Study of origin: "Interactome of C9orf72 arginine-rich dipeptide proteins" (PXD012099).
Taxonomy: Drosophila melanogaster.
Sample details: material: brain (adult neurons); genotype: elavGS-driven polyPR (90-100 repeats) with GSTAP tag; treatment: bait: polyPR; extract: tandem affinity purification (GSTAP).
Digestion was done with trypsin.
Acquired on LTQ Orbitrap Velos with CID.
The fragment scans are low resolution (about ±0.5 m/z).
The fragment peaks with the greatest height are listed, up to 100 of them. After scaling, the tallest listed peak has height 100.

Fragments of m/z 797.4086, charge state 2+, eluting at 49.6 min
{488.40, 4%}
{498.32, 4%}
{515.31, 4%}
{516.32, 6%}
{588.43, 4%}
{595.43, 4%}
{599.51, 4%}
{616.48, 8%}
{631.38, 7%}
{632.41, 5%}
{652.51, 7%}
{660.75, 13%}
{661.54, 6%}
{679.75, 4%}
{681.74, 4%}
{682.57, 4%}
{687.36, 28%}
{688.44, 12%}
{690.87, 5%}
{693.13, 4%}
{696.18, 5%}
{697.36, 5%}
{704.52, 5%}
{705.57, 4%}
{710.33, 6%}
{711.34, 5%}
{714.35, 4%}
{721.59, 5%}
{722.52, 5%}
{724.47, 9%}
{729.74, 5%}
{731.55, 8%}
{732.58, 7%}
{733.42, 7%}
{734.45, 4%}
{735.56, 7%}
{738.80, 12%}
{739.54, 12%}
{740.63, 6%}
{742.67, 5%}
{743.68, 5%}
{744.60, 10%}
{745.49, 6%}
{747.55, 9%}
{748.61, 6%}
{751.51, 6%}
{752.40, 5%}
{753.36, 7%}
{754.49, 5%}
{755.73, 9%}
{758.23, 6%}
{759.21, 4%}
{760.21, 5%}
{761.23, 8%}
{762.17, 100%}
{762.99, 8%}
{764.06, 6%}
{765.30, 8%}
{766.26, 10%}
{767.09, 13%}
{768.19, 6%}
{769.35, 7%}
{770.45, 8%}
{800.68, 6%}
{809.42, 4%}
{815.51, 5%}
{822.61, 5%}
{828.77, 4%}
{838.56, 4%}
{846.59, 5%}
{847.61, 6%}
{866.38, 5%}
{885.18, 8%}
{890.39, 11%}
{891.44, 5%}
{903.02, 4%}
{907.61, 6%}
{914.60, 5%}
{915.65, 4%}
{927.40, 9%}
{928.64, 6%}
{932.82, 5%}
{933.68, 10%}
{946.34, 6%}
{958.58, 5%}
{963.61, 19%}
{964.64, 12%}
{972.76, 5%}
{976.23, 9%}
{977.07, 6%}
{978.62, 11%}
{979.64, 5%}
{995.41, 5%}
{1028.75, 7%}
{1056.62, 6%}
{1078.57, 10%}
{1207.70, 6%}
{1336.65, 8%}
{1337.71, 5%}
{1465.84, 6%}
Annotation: y5 616.48, y6 +A 687.36, y8 +YI 963.61, y9 +D 1078.57, y11 +EE 1336.65, y12 +E 1465.84, b4 516.32, b5 +D 631.38, b8 +YIA 978.62, y12-H2O++ 724.47, b4-H2O 498.32, b7-NH3 890.39, a6 766.26, y6 isotope 688.44, b7-NH3 isotope 891.44, y8 isotope 964.64, b8 isotope 979.64, y11 isotope 1337.71
ID: KEEEDYIAQTLVR
Posterior probability: 99%
Elemental formula: C69H112N18O25
Precursor error: -1.2 ppm
Explained intensity: 23%
Bond coverage: 6 of 12
Source protein: Paramyosin, short form (Prm, P35416)
Protein positions: 197-209
Measured neutral mass: 1592.803 Da
Order taken from the database: Y6-I7, Q9-R13